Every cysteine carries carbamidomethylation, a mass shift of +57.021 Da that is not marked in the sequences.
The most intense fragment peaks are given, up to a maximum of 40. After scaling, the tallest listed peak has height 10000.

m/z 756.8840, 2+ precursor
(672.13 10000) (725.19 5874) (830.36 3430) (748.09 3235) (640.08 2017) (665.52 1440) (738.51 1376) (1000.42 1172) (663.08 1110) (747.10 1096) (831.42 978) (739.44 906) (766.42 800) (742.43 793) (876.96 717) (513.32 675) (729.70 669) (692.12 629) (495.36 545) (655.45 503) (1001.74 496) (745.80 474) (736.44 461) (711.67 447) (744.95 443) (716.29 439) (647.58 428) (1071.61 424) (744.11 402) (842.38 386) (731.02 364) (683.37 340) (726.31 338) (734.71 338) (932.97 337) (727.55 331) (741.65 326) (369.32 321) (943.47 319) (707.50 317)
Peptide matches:
#1 GLP[Oxidation]GTAGLP[Oxidation]GM[Oxidation]K[Oxidation]GHR, 0.98
Cleavages seen: 5 of 14
From protein: Collagen alpha-1(I) chain (COL1A1, P02452)
Position in protein: 254-268
Observed mass: 1511.753 Da
Order not shown by the fragments: G1-L2, P3-T5, A6-G7, P9-K12, G13-R15
Annotated peaks: 369.32 y3+, 830.36 y7+, 943.47 y8+, 1071.61 y10+, 672.13 y13++, 683.37 b8+, 663.08 y13-H2O++, 1000.42 y9+ or b11+, 748.09 p-H2O++, 831.42 y7+ 13C

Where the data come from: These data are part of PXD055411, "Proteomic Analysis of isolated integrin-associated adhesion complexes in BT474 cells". The sample was taken from Homo sapiens. What were the spectra measured on? LTQ FT. Low-resolution MS/MS; allow 0.5 m/z on fragment masses.